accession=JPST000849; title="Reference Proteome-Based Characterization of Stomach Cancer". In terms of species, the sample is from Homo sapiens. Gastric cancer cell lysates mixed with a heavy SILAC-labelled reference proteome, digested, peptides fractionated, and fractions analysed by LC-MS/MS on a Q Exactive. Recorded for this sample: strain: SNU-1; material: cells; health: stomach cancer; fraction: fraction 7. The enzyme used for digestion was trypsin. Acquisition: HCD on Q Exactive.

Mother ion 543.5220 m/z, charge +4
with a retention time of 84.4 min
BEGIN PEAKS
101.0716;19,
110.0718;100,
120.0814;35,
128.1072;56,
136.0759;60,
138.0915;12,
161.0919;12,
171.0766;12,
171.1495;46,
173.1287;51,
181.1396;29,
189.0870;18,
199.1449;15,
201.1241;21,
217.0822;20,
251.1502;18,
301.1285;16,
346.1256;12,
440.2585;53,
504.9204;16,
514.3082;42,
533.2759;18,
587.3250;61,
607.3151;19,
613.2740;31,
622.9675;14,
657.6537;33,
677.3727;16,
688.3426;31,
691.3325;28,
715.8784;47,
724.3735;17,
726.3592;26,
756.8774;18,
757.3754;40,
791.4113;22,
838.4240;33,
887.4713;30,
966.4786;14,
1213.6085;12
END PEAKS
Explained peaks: y1 (181.1396), y4 (440.2585), y5 (587.3250), y6 (724.3735), y7 (838.4240), y8 (966.4786), y9++ (533.2759), y11++ (688.3426), y12++ (756.8774), y12+++ (504.9204), y16+++ (657.6537), y17+++ (691.3325), b2 (201.1241), a2 (173.1287), internal-TS-CO (161.0919), internal-TS-H2O (171.0766), internal-TS (189.0870), internal-SE (217.0822), internal-LH (251.1502), internal-HY (301.1285), internal-SEE (346.1256), Q immonium (101.0716), H immonium (110.0718), F immonium (120.0814), Y immonium (136.0759)
Rank 1: VTSEELHYFVQNHFTSAR(+6.02)
Conf.: 0.99
Lower-ranked matches: none
Elemental formula: C91[13C]6H141N27O30 | Mass error: +2.3 ppm | Matched intensity: 63% | Bond coverage: 11 of 17 | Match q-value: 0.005 | From protein: Cytochrome b-c1 complex subunit 2, mitochondrial (UQCRC2, P22695) | Residues: 200-217 | Protein's organism: Homo sapiens | Neutral mass: 2170.059 Da | Residues whose order the peaks leave open: S3-L6, Y8-F9, T15-A17